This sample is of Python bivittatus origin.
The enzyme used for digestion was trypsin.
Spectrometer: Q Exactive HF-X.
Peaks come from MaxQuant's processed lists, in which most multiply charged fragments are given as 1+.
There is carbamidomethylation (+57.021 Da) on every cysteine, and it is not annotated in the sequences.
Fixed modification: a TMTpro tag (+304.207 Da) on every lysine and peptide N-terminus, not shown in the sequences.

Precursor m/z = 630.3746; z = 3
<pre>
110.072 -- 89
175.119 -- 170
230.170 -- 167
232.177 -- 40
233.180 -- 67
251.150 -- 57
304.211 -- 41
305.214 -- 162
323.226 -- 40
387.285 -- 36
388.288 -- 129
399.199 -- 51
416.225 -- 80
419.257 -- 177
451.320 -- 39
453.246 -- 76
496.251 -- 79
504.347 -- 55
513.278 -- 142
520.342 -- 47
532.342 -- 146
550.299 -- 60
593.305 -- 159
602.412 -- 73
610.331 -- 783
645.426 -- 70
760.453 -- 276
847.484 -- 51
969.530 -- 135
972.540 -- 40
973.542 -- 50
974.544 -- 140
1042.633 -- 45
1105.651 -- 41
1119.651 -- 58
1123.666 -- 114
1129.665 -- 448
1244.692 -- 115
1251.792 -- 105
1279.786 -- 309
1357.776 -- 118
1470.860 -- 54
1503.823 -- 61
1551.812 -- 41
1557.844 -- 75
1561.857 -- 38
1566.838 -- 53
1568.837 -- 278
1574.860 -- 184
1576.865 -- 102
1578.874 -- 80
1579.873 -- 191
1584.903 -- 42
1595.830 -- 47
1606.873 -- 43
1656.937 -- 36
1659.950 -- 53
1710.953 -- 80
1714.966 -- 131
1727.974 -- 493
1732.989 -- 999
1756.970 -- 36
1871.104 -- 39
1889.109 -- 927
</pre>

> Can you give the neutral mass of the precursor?
Neutral mass = 3 × (m/z − 1.00728) = 1888.102 Da.

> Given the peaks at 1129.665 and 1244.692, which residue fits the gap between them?
The spacing comes out at 115.027. That corresponds to aspartate (D), residue mass 115.027.

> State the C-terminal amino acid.
R, that is, arginine.

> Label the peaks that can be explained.
175.119  y1
416.225  y4
513.278  y5
610.331  y6
1042.633  y7
1129.665  y8
1244.692  y9
1357.776  y10
1470.860  y11
419.257  b1
532.342  b2
645.426  b3
760.453  b4
847.484  b5
1279.786  b6
399.199  y4-NH3
496.251  y5-NH3
593.305  y6-NH3
504.347  a2
1251.792  a6
1889.109  precursor
305.214  intact tag

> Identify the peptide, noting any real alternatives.
- NILDSKPPPGSR	99%